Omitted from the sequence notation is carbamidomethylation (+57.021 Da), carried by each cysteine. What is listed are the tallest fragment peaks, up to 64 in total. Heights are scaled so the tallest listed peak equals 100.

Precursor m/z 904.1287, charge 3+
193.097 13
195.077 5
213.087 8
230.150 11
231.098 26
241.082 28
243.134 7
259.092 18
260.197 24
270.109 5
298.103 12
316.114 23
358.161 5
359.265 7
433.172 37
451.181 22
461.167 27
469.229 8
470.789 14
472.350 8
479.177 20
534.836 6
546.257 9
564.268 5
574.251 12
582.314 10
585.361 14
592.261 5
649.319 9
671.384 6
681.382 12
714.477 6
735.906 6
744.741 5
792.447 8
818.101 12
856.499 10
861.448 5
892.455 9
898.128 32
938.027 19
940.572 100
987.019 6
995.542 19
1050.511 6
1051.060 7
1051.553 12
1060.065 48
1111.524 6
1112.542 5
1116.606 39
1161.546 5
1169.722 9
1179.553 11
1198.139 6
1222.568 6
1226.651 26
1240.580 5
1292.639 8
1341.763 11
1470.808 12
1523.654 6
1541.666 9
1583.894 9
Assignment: EEGYIEDYKIEGDTKPELELVLK
Confidence: confident, 99%
Mods: none
Formula: C122H192N26O43
Monoisotopic mass: 2709.3637 Da
Matched intensity: 84%
Organism: Photorhabdus laumondii
Ion assignments: 260.197 [y2], 359.265 [y3], 472.350 [y4], 714.477 [y6], 940.572 [y8], 470.789 [y8^2+], 534.836 [y9^2+], 1169.722 [y10], 585.361 [y10^2+], 1341.763 [y12], 671.384 [y12^2+], 1470.808 [y13], 735.906 [y13^2+], 1583.894 [y14], 792.447 [y14^2+], 856.499 [y15^2+], 938.027 [y16^2+], 995.542 [y17^2+], 1060.065 [y18^2+], 1116.606 [y19^2+], 1198.139 [y20^2+], 1226.651 [y21^2+], 818.101 [y21^3+], 259.092 [b2], 316.114 [b3], 479.177 [b4], 592.261 [b5], 1240.580 [b10], 1541.666 [b13], 987.019 [y17-NH3^2+], 1051.060 [y18-H2O^2+], 1051.553 [y18-NH3^2+], 241.082 [b2-H2O], 298.103 [b3-H2O], 461.167 [b4-H2O], 574.251 [b5-H2O], 1222.568 [b10-H2O], 1523.654 [b13-H2O], 231.098 [a2], 451.181 [a4], 564.268 [a5], 898.128 [precursor-H2O^3+], 230.150 [int(TK)], 243.134 [int(IE)], 358.161 [int(IED)], 469.229 [int(PELE)], 582.314 [int(PELEL)], 681.382 [int(PELELV)]

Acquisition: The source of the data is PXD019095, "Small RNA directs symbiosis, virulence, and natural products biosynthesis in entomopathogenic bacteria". Sample source (organism): Photorhabdus laumondii. The protein sample was treated with trypsin for digestion. The mass spectrometer used for acquisition was Q Exactive.